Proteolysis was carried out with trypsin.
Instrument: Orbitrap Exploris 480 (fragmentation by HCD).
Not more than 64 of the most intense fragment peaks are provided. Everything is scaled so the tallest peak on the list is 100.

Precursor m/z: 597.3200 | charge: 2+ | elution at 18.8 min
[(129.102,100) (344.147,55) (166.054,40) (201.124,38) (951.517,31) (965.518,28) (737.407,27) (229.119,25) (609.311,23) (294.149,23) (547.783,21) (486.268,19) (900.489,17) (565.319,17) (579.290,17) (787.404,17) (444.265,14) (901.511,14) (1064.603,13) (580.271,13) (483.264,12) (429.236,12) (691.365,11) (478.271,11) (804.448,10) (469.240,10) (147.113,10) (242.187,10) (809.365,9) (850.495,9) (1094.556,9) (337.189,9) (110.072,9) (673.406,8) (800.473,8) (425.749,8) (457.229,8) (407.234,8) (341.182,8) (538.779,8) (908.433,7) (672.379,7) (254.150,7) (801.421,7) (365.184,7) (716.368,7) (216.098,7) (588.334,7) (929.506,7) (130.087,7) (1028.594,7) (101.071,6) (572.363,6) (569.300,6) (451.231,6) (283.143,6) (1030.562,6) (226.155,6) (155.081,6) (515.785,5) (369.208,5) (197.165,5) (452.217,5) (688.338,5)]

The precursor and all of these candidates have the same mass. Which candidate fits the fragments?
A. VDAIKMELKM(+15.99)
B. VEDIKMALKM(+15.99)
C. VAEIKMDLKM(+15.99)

B, peptide VEDIKMALKM(+15.99). Number of matched b and y ions: 8 for A, 20 for B and 9 for C.

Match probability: 0.99
Matched peaks: y1 = 166.05, a2 = 201.12, b2 = 229.12, y2 = 294.15, b3 = 344.15, y6 2+ = 369.21, y3 = 407.23, y7 2+ = 425.75, a4 = 429.24, internal IKMA = 444.27, b4 = 457.23, y4 = 478.27, y8 2+ = 483.26, y9-CH4SO 2+ = 515.79, y9-H2O 2+ = 538.78, y9 2+ = 547.78, precursor-CH4SO 2+ = 565.32, y5 = 609.31, y6-CH4SO = 673.41, b6 = 716.37, y6 = 737.41, b7 = 787.40, y7 = 850.50, b8 = 900.49, y8 = 965.52, b9 = 1028.59, y9-CH4SO = 1030.56, y9 = 1094.56
Looks chimeric with: KLFLTNETVK/2 at m/z 596.85, with y1 = 147.11, b2 = 242.19, y6 = 691.37, y7 = 804.45, y8 = 951.52, y9 = 1064.60